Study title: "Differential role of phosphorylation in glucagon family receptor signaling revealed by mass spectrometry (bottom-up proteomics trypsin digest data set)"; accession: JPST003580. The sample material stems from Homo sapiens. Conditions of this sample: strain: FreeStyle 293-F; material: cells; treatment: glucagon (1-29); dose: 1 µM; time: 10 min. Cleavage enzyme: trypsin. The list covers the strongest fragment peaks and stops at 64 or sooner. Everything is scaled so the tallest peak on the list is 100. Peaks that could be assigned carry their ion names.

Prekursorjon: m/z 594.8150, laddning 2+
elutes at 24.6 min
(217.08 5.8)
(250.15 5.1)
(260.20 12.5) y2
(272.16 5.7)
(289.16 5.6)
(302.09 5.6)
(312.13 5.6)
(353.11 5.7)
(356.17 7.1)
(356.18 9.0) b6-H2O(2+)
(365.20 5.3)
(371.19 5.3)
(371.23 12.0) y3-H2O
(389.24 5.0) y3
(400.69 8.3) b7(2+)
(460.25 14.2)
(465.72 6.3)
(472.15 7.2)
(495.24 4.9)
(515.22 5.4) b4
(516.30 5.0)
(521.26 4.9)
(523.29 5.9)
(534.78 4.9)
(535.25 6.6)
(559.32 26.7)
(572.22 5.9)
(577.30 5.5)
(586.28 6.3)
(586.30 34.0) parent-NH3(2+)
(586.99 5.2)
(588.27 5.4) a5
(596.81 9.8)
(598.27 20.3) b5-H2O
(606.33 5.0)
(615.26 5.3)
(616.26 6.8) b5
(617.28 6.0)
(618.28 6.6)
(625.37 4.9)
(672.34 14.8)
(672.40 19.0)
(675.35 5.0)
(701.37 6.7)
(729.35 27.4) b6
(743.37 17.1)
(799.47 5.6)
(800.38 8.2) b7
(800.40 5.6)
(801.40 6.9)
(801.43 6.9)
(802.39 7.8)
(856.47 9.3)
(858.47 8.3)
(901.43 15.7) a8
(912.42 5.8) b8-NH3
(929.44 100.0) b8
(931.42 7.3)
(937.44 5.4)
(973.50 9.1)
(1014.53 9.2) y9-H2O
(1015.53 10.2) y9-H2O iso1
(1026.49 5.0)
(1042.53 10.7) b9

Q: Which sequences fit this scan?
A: RDNETLAELK
Estimated probability: 0.99